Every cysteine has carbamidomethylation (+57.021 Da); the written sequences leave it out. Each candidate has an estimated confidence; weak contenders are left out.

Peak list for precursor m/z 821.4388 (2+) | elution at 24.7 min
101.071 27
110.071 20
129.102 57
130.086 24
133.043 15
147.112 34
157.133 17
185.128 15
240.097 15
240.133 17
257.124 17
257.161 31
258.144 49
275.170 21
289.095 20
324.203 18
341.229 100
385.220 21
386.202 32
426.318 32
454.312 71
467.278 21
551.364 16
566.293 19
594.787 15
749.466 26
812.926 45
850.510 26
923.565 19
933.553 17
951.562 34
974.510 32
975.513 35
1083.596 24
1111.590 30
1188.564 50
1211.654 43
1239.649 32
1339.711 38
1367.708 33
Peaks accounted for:
  101.07 imm Q
  129.10 y(1)-18
  130.09 y(1)-17
  133.04 imm C(cam)
  147.11 y(1)
  157.13 a(2)
  185.13 b(2)
  257.12 internal QQ
  257.16 y(2)-18
  258.14 y(2)-17
  275.17 y(2)
  289.10 internal CQ
  324.20 b(3)-17
  341.23 b(3)
  385.22 y(3)-18
  386.20 y(3)-17
  426.32 a(4)
  454.31 b(4)
  467.28 b(9)-18^2+
  551.36 b(5)
  594.79 y(10)^2+
  749.47 b(7)
  812.93 prec-17^2+
  850.51 b(8)
  923.57 a(9)
  933.55 b(9)-18
  951.56 b(9)
  1083.60 a(10)
  1111.59 b(10)
  1188.56 y(10)
  1211.65 a(11)
  1239.65 b(11)
  1339.71 a(12)
  1367.71 b(12)
Ranked matches:
1. ALRLPPTTTCQQQK (confident)
Calculated mass: 1640.8668 Da | Precursor error: -2.3 ppm | Intensity explained: 89% | Backbone bonds with an ion: 11 of 13 | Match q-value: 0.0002 | Protein match: Complement factor B (CFB, P00751) | Taxon: Homo sapiens | Precursor neutral mass: 1640.863 Da

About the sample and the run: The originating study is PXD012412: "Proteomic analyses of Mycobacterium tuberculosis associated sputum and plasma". Organisms in this study: Mycobacterium tuberculosis and Homo sapiens. Conditions of this sample: material: blood plasma; extract: FASP tryptic digest. Proteolysis: trypsin. Peptides were fragmented with HCD and the spectra were recorded on Q Exactive.